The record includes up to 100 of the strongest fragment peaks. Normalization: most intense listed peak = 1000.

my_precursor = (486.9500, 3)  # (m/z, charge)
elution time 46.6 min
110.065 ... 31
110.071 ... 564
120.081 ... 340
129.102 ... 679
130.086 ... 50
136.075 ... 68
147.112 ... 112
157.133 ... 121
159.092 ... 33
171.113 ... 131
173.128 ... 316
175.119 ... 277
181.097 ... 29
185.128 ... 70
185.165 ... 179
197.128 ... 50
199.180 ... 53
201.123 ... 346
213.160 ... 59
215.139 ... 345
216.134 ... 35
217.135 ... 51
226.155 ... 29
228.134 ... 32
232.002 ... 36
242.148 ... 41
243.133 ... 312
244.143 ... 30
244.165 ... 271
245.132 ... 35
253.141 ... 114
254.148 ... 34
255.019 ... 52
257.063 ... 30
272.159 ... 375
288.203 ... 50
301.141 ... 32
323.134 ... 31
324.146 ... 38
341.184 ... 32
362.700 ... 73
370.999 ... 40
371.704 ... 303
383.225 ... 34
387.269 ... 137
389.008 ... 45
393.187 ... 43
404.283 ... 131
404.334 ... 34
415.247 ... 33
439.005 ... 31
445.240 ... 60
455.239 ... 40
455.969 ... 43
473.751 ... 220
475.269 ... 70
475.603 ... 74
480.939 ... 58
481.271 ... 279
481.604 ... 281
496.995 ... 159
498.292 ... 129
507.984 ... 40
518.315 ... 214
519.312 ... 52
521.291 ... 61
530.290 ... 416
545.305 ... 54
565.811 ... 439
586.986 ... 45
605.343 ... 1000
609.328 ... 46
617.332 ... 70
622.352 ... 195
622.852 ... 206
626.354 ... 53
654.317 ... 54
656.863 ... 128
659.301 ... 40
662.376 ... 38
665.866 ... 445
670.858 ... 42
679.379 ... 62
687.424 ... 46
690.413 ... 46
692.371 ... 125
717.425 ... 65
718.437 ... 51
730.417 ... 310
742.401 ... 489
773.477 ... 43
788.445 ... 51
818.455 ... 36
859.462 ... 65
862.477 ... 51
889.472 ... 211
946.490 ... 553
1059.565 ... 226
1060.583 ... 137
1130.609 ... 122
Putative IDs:
  KSLALGFHSMVIR 90%
Modifications: none
Molecular formula: C66H111N19O16S
Calculated monoisotopic mass: 1457.8177 Da
Precursor error: +7.2 ppm
Cleavages seen: 12 of 12
Protein: Solute carrier organic anion transporter family member 1B1 (SLCO1B1, Q9Y6L6)
Measured neutral mass: 1457.828 Da
Stretches of unproven order: none
Peak labels: {"y1": 175.119, "y2": 288.203, "y3": 387.269, "y4": 518.315, "y5": 605.343, "y6": 742.401, "y6^2": 371.704, "y7": 889.472, "y7^2": 445.240, "y8": 946.490, "y8^2": 473.751, "y9": 1059.565, "y9^2": 530.290, "y10": 1130.609, "y10^2": 565.811, "y11^2": 622.352, "y12^2": 665.866, "b2": 216.134, "b7": 717.425, "y6-18^2": 362.700, "y9-18^2": 521.291, "y12-18^2": 656.863, "b4-17": 383.225, "parent-18^3": 480.939, "parent-17^3": 481.271, "int. LA-28": 157.133, "int. LG": 171.113, "int. SL-28": 173.128, "int. LA": 185.128, "int. VI-28": 185.165, "int. SL": 201.123, "int. VI": 213.160, "int. ALG": 242.148, "int. SLA-18": 254.148, "int. SLA": 272.159, "int. LGFH": 455.239, "immonium H": 110.071, "immonium F": 120.081, "parent-17^3+i": 481.604, "y11^2+i": 622.852}

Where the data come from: The material is from Homo sapiens. Note that fragmentation was by HCD.